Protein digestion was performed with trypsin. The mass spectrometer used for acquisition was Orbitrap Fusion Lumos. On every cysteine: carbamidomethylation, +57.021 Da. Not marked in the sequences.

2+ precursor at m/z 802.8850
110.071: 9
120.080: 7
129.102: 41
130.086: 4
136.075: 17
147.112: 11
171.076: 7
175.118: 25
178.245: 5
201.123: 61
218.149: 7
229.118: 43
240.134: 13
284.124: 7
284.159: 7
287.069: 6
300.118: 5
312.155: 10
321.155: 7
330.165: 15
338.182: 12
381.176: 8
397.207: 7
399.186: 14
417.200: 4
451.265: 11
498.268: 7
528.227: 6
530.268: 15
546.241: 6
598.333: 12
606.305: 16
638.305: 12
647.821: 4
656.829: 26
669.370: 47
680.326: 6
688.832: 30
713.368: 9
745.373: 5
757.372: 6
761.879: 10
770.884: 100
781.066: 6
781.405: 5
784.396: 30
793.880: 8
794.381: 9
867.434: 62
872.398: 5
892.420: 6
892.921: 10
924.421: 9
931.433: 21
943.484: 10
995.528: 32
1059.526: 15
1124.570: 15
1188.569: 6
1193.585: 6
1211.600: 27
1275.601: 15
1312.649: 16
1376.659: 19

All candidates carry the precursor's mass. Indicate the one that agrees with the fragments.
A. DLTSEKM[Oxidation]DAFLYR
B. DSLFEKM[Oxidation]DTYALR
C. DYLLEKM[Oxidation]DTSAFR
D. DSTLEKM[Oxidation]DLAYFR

Choice A, DLTSEKM[Oxidation]DAFLYR. Matched b and y ions per candidate: 19 for A, 2 for B, 2 for C and 10 for D.

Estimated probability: 99%
Ions assigned: y1 at 175.118, y2 at 338.182, y3 at 451.265, y4 at 598.333, y5 at 669.370, y6 at 784.396, y7 at 931.433, y8 at 1059.526, y8(2+) at 530.268, y9 at 1188.569, y10 at 1275.601, y10(2+) at 638.305, y11 at 1376.659, y11(2+) at 688.832, y12(2+) at 745.373, b2 at 229.118, b3 at 330.165, b4 at 417.200, b5 at 546.241, y2-NH3 at 321.155, y7-CH4SO at 867.434, y8-CH4SO at 995.528, y8-CH4SO(2+) at 498.268, y9-CH4SO at 1124.570, y10-CH4SO at 1211.600, y10-CH4SO(2+) at 606.305, y11-CH4SO at 1312.649, y11-CH4SO(2+) at 656.829, y12-CH4SO(2+) at 713.368, b3-H2O at 312.155, b4-H2O at 399.186, b5-H2O at 528.227, b7-CH4SO at 757.372, b8-CH4SO at 872.398, a2 at 201.123, prec-CH4SO(2+) at 770.884, prec-H2O(2+) at 793.880, imm(F) at 120.080, imm(Y) at 136.075, prec-H2O(2+)+i at 794.381